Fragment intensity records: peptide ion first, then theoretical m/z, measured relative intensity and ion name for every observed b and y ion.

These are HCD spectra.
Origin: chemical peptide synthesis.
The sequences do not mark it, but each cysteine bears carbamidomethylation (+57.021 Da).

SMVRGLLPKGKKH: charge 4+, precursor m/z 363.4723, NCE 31
757.439=25 [b7]
694.436=161 [y6]
644.355=63 [b6]
597.383=169 [y5]
567.367=8 [y10 2+]
531.271=16 [b5]
489.316=23 [y9 2+]
469.288=338 [y4]
455.283=418 [y12 3+]
412.267=239 [y3]
411.603=999 [y11 3+]
404.264=35 [y7 2+]
378.580=68 [y10 3+]
347.722=459 [y6 2+]
299.195=20 [y5 2+]
284.172=79 [y2]
237.628=13 [b4 2+]
235.148=64 [y4 2+]
232.150=8 [y6 3+]
219.080=73 [b2]
156.077=889 [y1]

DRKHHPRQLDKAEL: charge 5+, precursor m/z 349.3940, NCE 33
706.387=31 [b11 2+]
674.348=80 [b5]
642.339=502 [b10 2+]
584.826=141 [b9 2+]
575.304=25 [y5]
537.289=251 [b4]
535.304=33 [y9 2+]
528.284=64 [b8 2+]
494.939=81 [b12 3+]
471.260=134 [b11 3+]
464.255=110 [b7 2+]
460.277=37 [y4]
428.562=999 [b10 3+]
400.230=245 [b3]
390.220=152 [b9 3+]
386.204=49 [b6 2+]
352.525=141 [b8 3+]
337.678=921 [b5 2+]
309.839=87 [b7 3+]
272.135=120 [b2]
269.148=100 [b4 2+]
261.145=42 [y2]
225.454=142 [b5 3+]
132.102=340 [y1]

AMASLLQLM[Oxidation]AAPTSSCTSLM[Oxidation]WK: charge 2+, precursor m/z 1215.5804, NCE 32
1715.780=125 [y15]
1602.696=152 [y14]
1455.661=210 [y13]
1384.624=288 [y12]
1313.586=999 [y11]
1117.574=49 [b11]
1115.486=90 [y9]
1028.454=75 [y8]
975.500=70 [b9]
941.422=93 [y7]
828.465=210 [b8]
781.391=106 [y6]
715.381=210 [b7]
680.344=159 [y5]
593.312=105 [y4]
587.322=184 [b6]
480.228=254 [y3]
474.238=231 [b5]
361.154=111 [b4]
333.192=168 [y2]
274.122=72 [b3]
203.085=119 [b2]
147.113=92 [y1]

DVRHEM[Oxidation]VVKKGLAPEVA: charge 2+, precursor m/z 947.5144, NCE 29
1479.810=155 [b13]
1408.773=86 [b12]
1238.667=57 [b10]
1110.572=86 [b9]
982.477=179 [b8]
912.551=134 [y9]
902.991=735 [b16 2+]
890.001=805 [y16 2+]
853.456=318 [b15 2+]
784.456=186 [y8]
740.409=999 [b13 2+]
704.890=153 [b12 2+]
637.305=78 [b5]
486.256=174 [y5]
415.219=733 [y4]
371.204=115 [b3]

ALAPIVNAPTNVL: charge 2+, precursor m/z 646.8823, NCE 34
1062.594=97 [b11]
1037.599=46 [y10]
948.551=50 [b10]
750.451=370 [b8]
728.394=18 [y7]
614.351=99 [y6]
565.371=136 [b6]
543.314=290 [y5]
466.302=120 [b5]
353.218=143 [b4]
345.213=20 [y3]
256.166=356 [b3]
231.170=206 [y2]
185.128=999 [b2]
132.102=251 [y1]

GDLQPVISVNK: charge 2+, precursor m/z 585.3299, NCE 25
884.520=48 [y8]
756.461=999 [y7]
723.404=20 [b7]
659.409=17 [y6]
610.320=14 [b6]
560.340=40 [y5]
447.256=98 [y4]
442.764=20 [y8 2+]
414.198=124 [b4]
378.734=39 [y7 2+]
360.224=15 [y3]
286.140=181 [b3]
261.156=29 [y2]
173.056=8 [b2]
147.113=5 [y1]

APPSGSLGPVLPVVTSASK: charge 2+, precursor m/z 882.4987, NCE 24
1617.885=13 [b18]
1595.900=438 [y17]
1530.853=23 [b17]
1498.848=57 [y16]
1459.816=9 [b16]
1411.816=103 [y15]
1372.783=14 [b15]
1354.794=92 [y14]
1271.736=59 [b14]
1267.762=155 [y13]
1172.667=43 [b13]
1154.678=706 [y12]
1097.656=480 [y11]
1000.604=19 [y10]
976.546=185 [b11]
901.535=90 [y9]
863.462=86 [b10]
846.980=999 [y18 2+]
798.454=501 [y17 2+]
788.451=335 [y8]
764.394=15 [b9]
667.341=451 [b8]
610.320=523 [b7]
497.235=132 [b6]
493.262=122 [y5]
410.203=66 [b5]
392.214=58 [y4]
353.182=75 [b4]
305.182=27 [y3]
266.150=34 [b3]
234.145=81 [y2]
169.097=327 [b2]
147.113=28 [y1]

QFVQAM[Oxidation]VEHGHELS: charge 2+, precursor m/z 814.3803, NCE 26
1352.626=668 [y12]
1253.558=703 [y11]
1143.525=70 [b10]
1125.499=821 [y10]
1086.504=123 [b9]
1054.462=525 [y9]
949.445=86 [b8]
907.427=392 [y8]
808.358=398 [y7]
761.859=959 [b13 2+]
750.351=262 [y13 2+]
721.334=381 [b6]
705.317=996 [b12 2+]
679.316=646 [y6]
676.817=616 [y12 2+]
640.796=152 [b11 2+]
627.283=254 [y11 2+]
563.253=64 [y10 2+]
542.257=386 [y5]
503.261=175 [b4]
485.235=278 [y4]
375.203=870 [b3]
276.134=999 [b2]
219.134=55 [y2]

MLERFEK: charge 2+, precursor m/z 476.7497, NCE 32
821.452=999 [y6]
806.387=369 [b6]
708.367=975 [y5]
677.344=66 [b5]
579.325=179 [y4]
530.276=132 [b4]
423.224=42 [y3]
411.229=216 [y6 2+]
374.174=25 [b3]
354.687=22 [y5 2+]
290.166=5 [y4 2+]
276.155=27 [y2]
265.641=6 [b4 2+]
245.132=137 [b2]
147.113=242 [y1]